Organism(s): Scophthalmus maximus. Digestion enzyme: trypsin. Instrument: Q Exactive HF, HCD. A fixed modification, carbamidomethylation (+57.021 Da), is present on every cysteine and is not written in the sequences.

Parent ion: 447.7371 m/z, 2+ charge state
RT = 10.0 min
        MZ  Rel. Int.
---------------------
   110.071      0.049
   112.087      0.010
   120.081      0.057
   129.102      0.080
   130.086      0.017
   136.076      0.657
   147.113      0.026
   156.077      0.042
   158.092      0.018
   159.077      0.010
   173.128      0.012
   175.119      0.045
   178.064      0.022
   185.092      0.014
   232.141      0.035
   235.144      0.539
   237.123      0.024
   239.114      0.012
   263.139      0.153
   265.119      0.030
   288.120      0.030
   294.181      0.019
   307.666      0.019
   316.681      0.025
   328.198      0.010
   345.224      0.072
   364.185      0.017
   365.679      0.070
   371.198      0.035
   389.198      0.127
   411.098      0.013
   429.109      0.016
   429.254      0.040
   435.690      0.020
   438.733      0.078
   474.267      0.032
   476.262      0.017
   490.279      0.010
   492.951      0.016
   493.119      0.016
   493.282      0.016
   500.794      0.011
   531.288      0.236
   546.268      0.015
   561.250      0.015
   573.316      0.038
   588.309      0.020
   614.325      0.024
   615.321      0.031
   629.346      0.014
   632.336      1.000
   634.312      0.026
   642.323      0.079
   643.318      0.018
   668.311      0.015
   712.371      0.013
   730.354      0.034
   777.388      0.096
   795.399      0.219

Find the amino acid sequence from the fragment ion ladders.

A precursor at m/z 447.7371 with charge 2+ means a neutral mass of 893.460 Da.

The y-ion series, read from the C-terminus, with a start of 19.018 (water plus a proton):
y1 175.119: +156.101 = R
y2 232.141: +57.022 = G
y3 345.224: +113.083 = L/I
y4 474.267: +129.043 = E
y5 531.288: +57.021 = G
y6 632.336: +101.048 = T
y7 795.399: +163.063 = Y
Interval from the last y ion to the full peptide (MH+): 99.07 = V

b ions read from the N-terminal end; the starting point is a proton (1.007):
b2 263.139: +262.132 = perhaps V + Y (order unknown)
b3 364.185: +101.046 = T

The sequence assigned to this spectrum is VYTGEIGR, and its computed mass is 893.461 Da. The steps do not tell L from I, so the letters chosen there are not shown by the ladders.

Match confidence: high, 99%
Peak annotations: y1 (175.119), y2 (232.141), y3 (345.224), y4 (474.267), y5 (531.288), y6 (632.336), y7 (795.399), b2 (263.139), b3 (364.185), y1-NH3 (158.092), y3-NH3 (328.198), y6-H2O (614.325), y6-H2O 2+ (307.666), y7-H2O (777.388), y7-H2O 2+ (389.198), a2 (235.144), precursor-H2O 2+ (438.733), internal-TG (159.077), internal-YT-CO (237.123), internal-YT (265.119), internal-TGE (288.120), imm R-NH3 (112.087), imm Y (136.076)